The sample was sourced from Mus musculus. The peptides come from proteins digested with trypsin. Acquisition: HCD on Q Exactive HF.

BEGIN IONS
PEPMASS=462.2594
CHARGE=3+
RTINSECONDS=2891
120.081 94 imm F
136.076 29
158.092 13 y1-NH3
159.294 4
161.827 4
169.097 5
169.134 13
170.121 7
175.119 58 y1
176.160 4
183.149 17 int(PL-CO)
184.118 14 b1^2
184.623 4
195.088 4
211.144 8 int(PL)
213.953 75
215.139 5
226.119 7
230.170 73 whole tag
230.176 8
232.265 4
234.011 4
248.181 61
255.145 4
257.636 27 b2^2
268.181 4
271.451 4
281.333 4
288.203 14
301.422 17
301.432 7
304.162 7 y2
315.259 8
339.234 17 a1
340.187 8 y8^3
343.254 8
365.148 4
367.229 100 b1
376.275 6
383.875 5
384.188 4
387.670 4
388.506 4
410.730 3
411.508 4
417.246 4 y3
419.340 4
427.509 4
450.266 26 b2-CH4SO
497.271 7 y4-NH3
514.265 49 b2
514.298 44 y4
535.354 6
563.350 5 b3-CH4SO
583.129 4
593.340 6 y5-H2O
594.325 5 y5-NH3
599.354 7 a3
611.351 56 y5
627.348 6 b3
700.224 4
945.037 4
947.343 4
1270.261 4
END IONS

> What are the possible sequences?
{"(+229.16)-HM(+15.99)LFPPLER": "99%"}